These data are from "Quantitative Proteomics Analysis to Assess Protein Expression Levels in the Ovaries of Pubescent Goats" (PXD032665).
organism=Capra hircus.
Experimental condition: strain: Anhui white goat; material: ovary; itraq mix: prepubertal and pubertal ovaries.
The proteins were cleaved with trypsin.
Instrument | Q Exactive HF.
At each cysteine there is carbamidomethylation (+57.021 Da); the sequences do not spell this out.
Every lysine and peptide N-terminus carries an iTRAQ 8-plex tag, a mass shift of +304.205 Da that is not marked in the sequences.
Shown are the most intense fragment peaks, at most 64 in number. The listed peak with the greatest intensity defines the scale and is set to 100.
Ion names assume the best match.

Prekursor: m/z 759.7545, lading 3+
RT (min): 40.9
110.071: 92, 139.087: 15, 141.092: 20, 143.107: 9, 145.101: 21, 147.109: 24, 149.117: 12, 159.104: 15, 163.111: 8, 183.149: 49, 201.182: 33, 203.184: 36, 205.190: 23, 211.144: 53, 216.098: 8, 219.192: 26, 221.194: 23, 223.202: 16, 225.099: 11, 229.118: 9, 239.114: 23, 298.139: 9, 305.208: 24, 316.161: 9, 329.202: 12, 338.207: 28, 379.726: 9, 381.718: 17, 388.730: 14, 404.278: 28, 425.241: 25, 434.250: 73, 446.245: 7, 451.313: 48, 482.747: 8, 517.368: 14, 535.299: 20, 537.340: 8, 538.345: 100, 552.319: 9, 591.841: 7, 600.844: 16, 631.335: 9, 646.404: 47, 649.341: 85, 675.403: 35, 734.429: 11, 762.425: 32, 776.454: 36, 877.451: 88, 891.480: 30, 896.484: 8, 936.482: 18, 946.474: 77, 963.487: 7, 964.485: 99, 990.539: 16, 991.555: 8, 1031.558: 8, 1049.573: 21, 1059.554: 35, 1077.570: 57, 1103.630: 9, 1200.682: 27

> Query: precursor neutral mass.
2276.242 Da, obtained as 3 × (m/z − 1.00728).

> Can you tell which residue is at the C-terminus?
Residue: lysine (K).

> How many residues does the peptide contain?
Residue count: 15.

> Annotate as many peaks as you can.
110.071	Imm-H
183.149	int LP-CO
211.144	int LP
216.098	int TN
225.099	int HS
229.118	int LD
239.114	int TH
329.202	y3-H2O(2+)
338.207	y3(2+)
379.726	y4-H2O(2+)
388.730	y4(2+)
434.250	b1
446.245	y5(2+)
451.313	y1
535.299	b2
538.345	y2
552.319	y7(2+)
591.841	y8-H2O(2+)
600.844	y8(2+)
631.335	b3-H2O
649.341	b3
675.403	y3
734.429	a4
762.425	b4
776.454	y4
877.451	b5
891.480	y5
936.482	a6
946.474	b6-H2O
964.485	b6
990.539	y6
1049.573	a7
1059.554	b7-H2O
1077.570	b7
1103.630	y7
1200.682	y8

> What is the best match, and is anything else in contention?
ETNLDSLPLVDTHSK (confidence 99%)

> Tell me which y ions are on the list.
y1, y2, y3, y4, y5, y6, y7 and y8.

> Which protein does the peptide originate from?
Vimentin (VIM, A0A8C2RX05), residues 525 to 539.